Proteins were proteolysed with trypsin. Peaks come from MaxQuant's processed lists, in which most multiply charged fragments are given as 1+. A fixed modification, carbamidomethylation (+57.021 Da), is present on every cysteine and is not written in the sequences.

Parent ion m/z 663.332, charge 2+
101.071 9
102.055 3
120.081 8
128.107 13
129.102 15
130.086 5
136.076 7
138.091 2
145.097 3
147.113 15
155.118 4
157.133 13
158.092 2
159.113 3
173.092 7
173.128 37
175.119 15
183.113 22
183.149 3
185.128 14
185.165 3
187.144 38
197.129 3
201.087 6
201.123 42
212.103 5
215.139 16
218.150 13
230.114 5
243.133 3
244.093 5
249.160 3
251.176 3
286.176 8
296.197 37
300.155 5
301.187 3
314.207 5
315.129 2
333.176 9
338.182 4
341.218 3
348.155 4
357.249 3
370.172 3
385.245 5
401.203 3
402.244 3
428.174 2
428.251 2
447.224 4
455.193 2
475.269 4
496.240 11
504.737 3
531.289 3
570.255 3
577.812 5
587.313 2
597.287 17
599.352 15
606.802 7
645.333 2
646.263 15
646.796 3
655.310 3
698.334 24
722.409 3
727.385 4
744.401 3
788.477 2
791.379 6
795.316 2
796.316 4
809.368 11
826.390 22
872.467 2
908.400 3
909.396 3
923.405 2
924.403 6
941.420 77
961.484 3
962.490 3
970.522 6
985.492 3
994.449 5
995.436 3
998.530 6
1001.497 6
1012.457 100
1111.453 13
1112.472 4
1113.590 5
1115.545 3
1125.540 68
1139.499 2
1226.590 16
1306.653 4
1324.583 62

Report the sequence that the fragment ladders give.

Precursor: m/z 663.332; charge: 2+; neutral mass: 1324.649 Da.

y ions in order from the C-terminus, measured from water plus a proton (19.018):
y1 147.113: +128.095 = K
y2 218.150: +71.037 = A
y3 333.176: +115.026 = D
y4 496.240: +163.064 = Y
y5 597.287: +101.047 = T
y6 698.334: +101.047 = T
y7 826.390: +128.056 = Q
y8 941.420: +115.030 = D
y9 1012.457: +71.037 = A
y10 1125.540: +113.083 = L/I
y11 1226.590: +101.050 = T
Mass difference, last y ion to MH+: 99.07 = V

With a proton (1.007) as the starting point, the b ladder from the N-terminus reads:
b2 201.123: +200.116 = a gap (could be L/I + S, or T + V, in either order)
b3 314.207: +113.084 = L/I
b4 385.245: +71.038 = A

Peptide match VTLADQTTYDAK; calc. mass 1324.651 Da. Note that the steps do not separate L from I.

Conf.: 0.99
Annotated peaks: 101.071 -> imm Q; 129.102 -> y1-H2O+; 130.086 -> y1-NH3+; 136.076 -> imm Y; 147.113 -> y1+; 157.133 -> internal LA-CO; 173.128 -> a2+; 183.113 -> b2-H2O+; 185.128 -> internal LA; 187.144 -> internal TL-CO; 197.129 -> internal TL-H2O; 201.123 -> b2+; 212.103 -> internal QT-H2O; 215.139 -> internal TL; 218.150 -> y2+; 230.114 -> internal QT; 244.093 -> internal DQ; 286.176 -> internal TLA; 296.197 -> b3-H2O+; 300.155 -> internal LAD; 314.207 -> b3+; 315.129 -> internal ADQ; 333.176 -> y3+; 357.249 -> a4+; 385.245 -> b4+; 401.203 -> internal TLAD; 496.240 -> y4+; 597.287 -> y5+; 698.334 -> y6+; 809.368 -> y7-NH3+; 826.390 -> y7+; 923.405 -> y8-H2O+; 941.420 -> y8+; 994.449 -> y9-H2O+; 995.436 -> y9-NH3+; 1012.457 -> y9+; 1125.540 -> y10+; 1226.590 -> y11+